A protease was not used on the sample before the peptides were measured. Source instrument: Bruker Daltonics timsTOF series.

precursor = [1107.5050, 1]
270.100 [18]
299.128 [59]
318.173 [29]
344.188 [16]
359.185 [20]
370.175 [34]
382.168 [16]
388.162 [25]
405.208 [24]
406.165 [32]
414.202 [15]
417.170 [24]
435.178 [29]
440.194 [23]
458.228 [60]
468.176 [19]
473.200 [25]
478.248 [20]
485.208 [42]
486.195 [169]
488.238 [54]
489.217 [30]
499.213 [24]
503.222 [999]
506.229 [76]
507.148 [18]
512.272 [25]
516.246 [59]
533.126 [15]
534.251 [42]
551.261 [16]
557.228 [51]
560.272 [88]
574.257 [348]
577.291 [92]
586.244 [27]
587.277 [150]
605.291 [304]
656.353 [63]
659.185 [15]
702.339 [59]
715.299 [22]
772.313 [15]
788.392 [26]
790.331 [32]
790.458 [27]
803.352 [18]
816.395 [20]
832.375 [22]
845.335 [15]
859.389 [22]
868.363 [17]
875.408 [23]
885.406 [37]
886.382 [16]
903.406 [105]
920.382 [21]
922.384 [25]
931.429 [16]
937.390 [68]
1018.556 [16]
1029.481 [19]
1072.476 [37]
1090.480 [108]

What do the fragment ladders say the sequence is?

Precursor neutral mass is 1106.498 Da (m/z 1107.5050, charge state 1+).

We read the y series from the C-terminus, starting from water plus a proton (19.018):
y(n) 406.165: +387.147 = unidentified residues
y(n) 503.222: +97.057 = P
y(n) 574.257: +71.035 = A
y(n) 790.331: +216.074 = tentatively C + L/I, or D + T, or E + S, order unknown
y(n) 937.390: +147.059 = F
Remaining mass between the last y ion and MH+: 170.12 = tentatively A + V, or G + L/I, order unknown

b series, N-terminal residue first, counted from a proton (1.007):
b(n) 318.173: +317.166 = unidentified residues
b(n) 405.208: +87.035 = S
b(n) 534.251: +129.043 = E
b(n) 605.291: +71.040 = A
b(n) 702.339: +97.048 = P
b(n) 816.395: +114.056 = N
Final b -> MH+ less water: 273.10 = tentatively S + W, order unknown

What the steps support is [gap 170.12]FSEAPN[gap 273.10]; they leave the rest open.

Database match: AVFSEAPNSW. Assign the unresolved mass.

170.12 = AV (calculated 170.106)
273.10 = SW (calculated 273.111)
Peptide mass: 1106.503 Da (calculated).

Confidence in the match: 99%
What each peak is: y3 (406.165), y4 (503.222), y5 (574.257), y7 (790.331), y8 (937.390), b3 (318.173), b4 (405.208), b5 (534.251), b6 (605.291), b7 (702.339), b8 (816.395), b9 (903.406), y3-H2O (388.162), y4-H2O (485.208), y5-NH3 (557.228), y7-H2O (772.313), y8-NH3 (920.382), b5-H2O (516.246), b6-H2O (587.277), b9-H2O (885.406), b9-NH3 (886.382), a6 (577.291), a8 (788.392), a9 (875.408), prec-NH3 (1090.480), internal PNS (299.128), internal APNS (370.175), internal FSEA (435.178)